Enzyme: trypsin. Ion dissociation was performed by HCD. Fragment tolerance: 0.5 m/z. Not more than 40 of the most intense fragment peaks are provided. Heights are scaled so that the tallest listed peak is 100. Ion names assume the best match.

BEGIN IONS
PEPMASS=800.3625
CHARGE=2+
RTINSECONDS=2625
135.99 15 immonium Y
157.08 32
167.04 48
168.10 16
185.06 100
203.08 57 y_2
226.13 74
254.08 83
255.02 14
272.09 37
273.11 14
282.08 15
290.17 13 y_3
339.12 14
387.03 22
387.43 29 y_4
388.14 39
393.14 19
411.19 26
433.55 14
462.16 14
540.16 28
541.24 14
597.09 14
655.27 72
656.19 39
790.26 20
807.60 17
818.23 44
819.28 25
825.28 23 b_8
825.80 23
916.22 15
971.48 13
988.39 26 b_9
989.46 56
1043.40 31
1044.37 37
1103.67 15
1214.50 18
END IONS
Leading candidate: LGPPSEEDYPQPSSP - 90%
Theoretical neutral mass: 1598.7100 Da | Precursor mass error: +0.3 ppm | Cleavages seen: 5 of 14 | Precursor neutral mass: 1598.710 Da | Peptide ends: one end was not made by the enzyme